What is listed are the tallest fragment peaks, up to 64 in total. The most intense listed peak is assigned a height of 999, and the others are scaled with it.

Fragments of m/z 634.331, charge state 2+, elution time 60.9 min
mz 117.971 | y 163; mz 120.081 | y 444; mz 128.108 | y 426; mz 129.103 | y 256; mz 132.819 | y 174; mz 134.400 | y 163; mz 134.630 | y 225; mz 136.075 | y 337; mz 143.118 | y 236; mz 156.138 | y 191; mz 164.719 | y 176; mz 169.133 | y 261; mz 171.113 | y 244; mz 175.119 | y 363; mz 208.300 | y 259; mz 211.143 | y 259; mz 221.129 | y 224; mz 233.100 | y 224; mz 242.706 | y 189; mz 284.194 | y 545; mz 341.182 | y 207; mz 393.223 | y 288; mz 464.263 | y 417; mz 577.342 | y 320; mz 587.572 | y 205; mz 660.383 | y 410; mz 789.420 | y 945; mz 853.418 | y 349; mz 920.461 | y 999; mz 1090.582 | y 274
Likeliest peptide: LGLMEM(+15.99)IAFAR (0.98)
Mods: oxidation on M6; Matched intensity: 57%; Order taken from the database: L1-G2, E5-M6, F9-A10
Assigned peaks:
  120.08 imm(F)
  143.12 a2
  171.11 b2
  175.12 y1
  284.19 b3
  393.22 y3
  464.26 y4
  577.34 y5
  660.38 y6-CH4SO
  789.42 y7-CH4SO
  853.42 y7
  920.46 y8-CH4SO

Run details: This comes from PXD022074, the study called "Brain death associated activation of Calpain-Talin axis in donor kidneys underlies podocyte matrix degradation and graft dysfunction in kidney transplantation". Sample species: Homo sapiens. Experimental condition: run type: fraction series; material: kidney cortex biopsy, pooled; fraction: gel slice 16. Enzyme used for proteolysis: trypsin. MS instrument: Q Exactive HF.